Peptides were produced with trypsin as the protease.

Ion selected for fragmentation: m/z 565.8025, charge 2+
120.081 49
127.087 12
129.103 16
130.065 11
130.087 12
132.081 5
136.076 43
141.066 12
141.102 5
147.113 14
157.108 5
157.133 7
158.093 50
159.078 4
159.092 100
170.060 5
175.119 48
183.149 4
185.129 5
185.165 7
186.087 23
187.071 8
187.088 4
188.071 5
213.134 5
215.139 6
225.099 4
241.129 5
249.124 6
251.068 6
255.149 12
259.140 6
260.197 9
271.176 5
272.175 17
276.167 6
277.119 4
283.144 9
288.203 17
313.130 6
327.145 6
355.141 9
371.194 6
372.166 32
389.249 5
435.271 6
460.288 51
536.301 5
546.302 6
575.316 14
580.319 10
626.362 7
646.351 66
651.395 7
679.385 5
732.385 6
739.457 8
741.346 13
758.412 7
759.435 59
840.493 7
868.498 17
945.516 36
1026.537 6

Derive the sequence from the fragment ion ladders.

The precursor at m/z 565.8025, charge 2+, has a neutral mass of 1129.590 Da.

From a start of water plus a proton (19.018), the y ions read from the C-terminal end:
y1 175.119: +156.101 = R
y2 276.167: +101.048 = T
y3 389.249: +113.082 = L/I
y4 460.288: +71.039 = A
y5 575.316: +115.028 = D
y6 646.351: +71.035 = A
y7 759.435: +113.084 = L/I
y8 945.516: +186.081 = W
Delta (MH+ - last y): 185.08 = a gap that could be A + N, or G + Q

The b ions, taken from the N-terminus, build up from a proton (1.007):
b2 186.087: +185.080 = a gap that could be A + N, or G + Q
b3 372.166: +186.079 = W

The steps fix <gap 185.080>WLADALTR, where a mass stands for residues that they leave open. Each L may be isoleucine.

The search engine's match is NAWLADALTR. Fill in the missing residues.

185.080: NA, 185.080 by calculation
Whole peptide: calculated 1129.588 Da, measured 1129.590.

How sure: very high, 99%
Fragment annotation:
| m/z | ion |
|---|---|
| 159.092 | imm(W) |
| 646.351 | y6 |
| 759.435 | y7 |
| 460.288 | y4 |
| 158.093 | a2 |
| 175.119 | y1 |
| 945.516 | y8 |
| 372.166 | b3 |
| 186.087 | b2 |
| 575.316 | y5 |
| 355.141 | b3-17 |
| 187.071 | int AD |
| 157.133 | int LA-28 |
| 259.140 | y2-17 |
| 276.167 | y2 |
| 371.194 | int LADA |
| 215.139 | int LT |
| 185.129 | int LA |
| 157.108 | y1-18 |
| 389.249 | y3 |
| 159.078 | int AD-28 |